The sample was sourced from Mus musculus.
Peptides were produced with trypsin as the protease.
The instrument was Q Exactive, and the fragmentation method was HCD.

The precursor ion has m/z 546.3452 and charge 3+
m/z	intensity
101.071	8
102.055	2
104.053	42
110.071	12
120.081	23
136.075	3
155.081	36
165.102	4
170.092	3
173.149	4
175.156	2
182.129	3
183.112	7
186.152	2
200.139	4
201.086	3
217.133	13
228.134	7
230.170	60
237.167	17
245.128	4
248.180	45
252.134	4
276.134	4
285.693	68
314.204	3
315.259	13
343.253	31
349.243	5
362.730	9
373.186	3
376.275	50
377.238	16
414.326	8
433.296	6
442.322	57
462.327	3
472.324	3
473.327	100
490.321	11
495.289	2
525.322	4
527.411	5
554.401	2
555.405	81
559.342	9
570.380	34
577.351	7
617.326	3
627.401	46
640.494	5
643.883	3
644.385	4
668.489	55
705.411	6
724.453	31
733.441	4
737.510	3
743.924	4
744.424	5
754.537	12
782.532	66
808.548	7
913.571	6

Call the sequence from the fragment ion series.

The neutral mass calculated from the precursor m/z 546.3452 and charge 3+ is 1636.014 Da.

y ladder as read from the C-terminus, with water plus a proton (19.018) as the base:
y1 376.275: +357.257 = K(+229.16)
y2 473.327: +97.052 = P
y3 570.380: +97.053 = P
y4 627.401: +57.021 = G
y5 724.453: +97.052 = P
End of the y ladder to MH+: 912.57 = unidentified residues

With a proton (1.007) as the starting point, the b ladder from the N-terminus reads:
b1 343.253: +342.246 = L/I with the terminal +229.16
b2 442.322: +99.069 = V
b3 555.405: +113.083 = L/I
b4 668.489: +113.084 = L/I
b5 782.532: +114.043 = N
b6 913.571: +131.039 = M

We match the spectrum to [+229.1629]-LVLLNMPGPPK[+229.1629], calculated mass 1636.015 Da. The masses do not tell L from I, so that choice is not read from the ladders.

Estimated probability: 99%
Assigned peaks:
376.275 y1+
473.327 y2+
237.167 y2++
570.380 y3+
285.693 y3++
627.401 y4+
314.204 y4++
724.453 y5+
362.730 y5++
343.253 b1+
442.322 b2+
555.405 b3+
668.489 b4+
782.532 b5+
913.571 b6+
315.259 a1+
414.326 a2+
527.411 a3+
640.494 a4+
754.537 a5+
155.081 int(PG)
200.139 int(LN-CO)
228.134 int(LN)
252.134 int(PGP)
104.053 M immonium
230.170 intact tag